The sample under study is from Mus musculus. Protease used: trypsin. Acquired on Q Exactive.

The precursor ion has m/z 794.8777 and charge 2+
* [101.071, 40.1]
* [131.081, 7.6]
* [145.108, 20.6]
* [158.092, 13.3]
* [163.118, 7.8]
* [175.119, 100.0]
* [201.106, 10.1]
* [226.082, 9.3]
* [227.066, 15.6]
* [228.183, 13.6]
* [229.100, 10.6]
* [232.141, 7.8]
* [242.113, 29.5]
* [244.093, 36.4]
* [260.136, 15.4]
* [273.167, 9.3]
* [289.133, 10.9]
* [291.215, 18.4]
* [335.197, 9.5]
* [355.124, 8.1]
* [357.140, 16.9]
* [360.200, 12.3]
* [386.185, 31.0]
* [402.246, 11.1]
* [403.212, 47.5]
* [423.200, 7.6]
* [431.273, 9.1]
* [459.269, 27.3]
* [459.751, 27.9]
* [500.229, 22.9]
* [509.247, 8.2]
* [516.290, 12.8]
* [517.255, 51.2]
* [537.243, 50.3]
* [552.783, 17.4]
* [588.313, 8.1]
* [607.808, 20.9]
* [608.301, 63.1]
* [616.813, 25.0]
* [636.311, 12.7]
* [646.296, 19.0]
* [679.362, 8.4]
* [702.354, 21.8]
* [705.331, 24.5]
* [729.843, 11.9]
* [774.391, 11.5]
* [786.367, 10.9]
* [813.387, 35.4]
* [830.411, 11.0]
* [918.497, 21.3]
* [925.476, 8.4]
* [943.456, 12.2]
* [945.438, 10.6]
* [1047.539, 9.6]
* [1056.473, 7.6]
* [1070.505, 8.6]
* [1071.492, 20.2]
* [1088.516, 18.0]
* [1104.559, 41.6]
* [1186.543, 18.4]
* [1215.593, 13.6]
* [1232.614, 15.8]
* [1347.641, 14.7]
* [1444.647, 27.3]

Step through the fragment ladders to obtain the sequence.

The neutral mass calculated from the precursor m/z 794.8777 and charge 2+ is 1587.741 Da.

Series: y; read from: C-terminus; start: water plus a proton (19.018):
y1 175.119: +156.101 = R
y3 403.212: +228.093 = a mass that would fit D + L/I, or E + V, or M + P, or N + N
y4 517.255: +114.043 = N
y5 646.296: +129.041 = E
y6 918.497: +272.201 = K(+144.10)
y7 1047.539: +129.042 = E
y8 1104.559: +57.020 = G
y9 1232.614: +128.055 = Q
y10 1347.641: +115.027 = D
Going from the last y ion to the whole peptide (MH+): 241.11 = a gap, left open

b series, reading in from the N-terminus, initial value a proton (1.007):
b(n) 242.113: +241.106 = a gap, left open
b(n) 357.140: +115.027 = D
b(n) 943.456: +586.316 = a gap, left open
b(n) 1186.543: +243.087 = a mass that would fit D + Q, or E + N, or G + W
Taking water and the last b ion from MH+ leaves 384.19 = a gap, left open

What the steps support is [241.106]DQGEK[+144.1021]EN[228.093]R; they leave the rest open.

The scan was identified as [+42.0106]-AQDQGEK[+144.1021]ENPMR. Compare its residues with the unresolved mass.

[+42.0106]-AQ weighs 241.106, for the gap of 241.106.
PM weighs 228.093, for the gap of 228.093.
Its calculated mass is 1587.743 Da, and the precursor gives 1587.741.

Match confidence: 99%
Fragment annotation:
y(1) 175.119
y(3) 403.212
y(4) 517.255
y(5) 646.296
y(6) 918.497
y(6)^2+ 459.751
y(7) 1047.539
y(8) 1104.559
y(8)^2+ 552.783
y(9) 1232.614
y(9)^2+ 616.813
y(10) 1347.641
b(2) 242.113
b(3) 357.140
b(7) 943.456
b(9) 1186.543
y(1)-17 158.092
y(2)-17 289.133
y(3)-17 386.185
y(4)-17 500.229
y(9)-17 1215.593
y(9)-18^2+ 607.808
y(9)-17^2+ 608.301
y(11)-17^2+ 729.843
p-17^2+ 786.367
PM-28 internal 201.106
PM internal 229.100
QD internal 244.093
EK[+144.1021] internal 402.246
GEK[+144.1021] internal 459.269
K[+144.1021]EN internal 516.290
GEK[+144.1021]E internal 588.313
Imm-Q 101.071
tag ion 145.108